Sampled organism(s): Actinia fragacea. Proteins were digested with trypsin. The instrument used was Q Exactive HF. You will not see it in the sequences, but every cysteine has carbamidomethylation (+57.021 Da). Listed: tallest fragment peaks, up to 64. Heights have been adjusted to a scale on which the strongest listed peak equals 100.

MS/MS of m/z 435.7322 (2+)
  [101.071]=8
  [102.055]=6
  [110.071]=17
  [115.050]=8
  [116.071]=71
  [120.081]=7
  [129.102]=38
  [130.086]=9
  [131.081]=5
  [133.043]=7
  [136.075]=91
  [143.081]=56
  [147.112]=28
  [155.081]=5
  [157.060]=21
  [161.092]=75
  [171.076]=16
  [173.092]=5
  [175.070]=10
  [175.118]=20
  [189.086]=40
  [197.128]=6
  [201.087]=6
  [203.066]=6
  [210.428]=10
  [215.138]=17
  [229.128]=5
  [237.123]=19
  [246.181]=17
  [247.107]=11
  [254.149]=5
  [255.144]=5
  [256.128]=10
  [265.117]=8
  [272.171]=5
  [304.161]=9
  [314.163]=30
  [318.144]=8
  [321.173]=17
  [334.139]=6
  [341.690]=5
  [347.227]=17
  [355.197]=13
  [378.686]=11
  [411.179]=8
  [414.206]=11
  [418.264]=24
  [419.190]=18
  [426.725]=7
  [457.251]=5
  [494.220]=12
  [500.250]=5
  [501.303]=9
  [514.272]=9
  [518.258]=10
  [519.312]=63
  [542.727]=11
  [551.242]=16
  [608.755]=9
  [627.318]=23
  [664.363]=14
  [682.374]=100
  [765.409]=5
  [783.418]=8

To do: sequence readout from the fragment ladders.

At charge 2+, a precursor m/z of 435.7322 gives a neutral mass of 869.450 Da.

y ions in order from the C-terminus, measured from water plus a proton (19.018):
y1 147.112: +128.094 = K
y2 246.181: +99.069 = V
y3 347.227: +101.046 = T
y4 418.264: +71.037 = A
y5 519.312: +101.048 = T
y6 682.374: +163.062 = Y
y7 783.418: +101.044 = T
From the last y ion to the whole peptide (MH+): 87.04 = S

The matching sequence is STYTATVK, which has a calculated mass of 869.449 Da.

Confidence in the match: 0.99
Fragment matches: 147.112 (y1 +K); 246.181 (y2 +V); 347.227 (y3 +T); 418.264 (y4 +A); 519.312 (y5 +T); 682.374 (y6 +Y); 341.690 (y6^2); 783.418 (y7 +T); 189.086 (b2 +ST); 129.102 (y1-H2O); 130.086 (y1-NH3); 501.303 (y5-H2O); 664.363 (y6-H2O); 765.409 (y7-H2O); 171.076 (b2-H2O); 334.139 (b3-H2O); 161.092 (a2); 426.725 (precursor-H2O^2); 155.081 (TA-H2O internal); 173.092 (TA internal); 237.123 (TY-CO internal); 247.107 (TY-H2O internal); 265.117 (TY internal); 136.075 (immonium Y)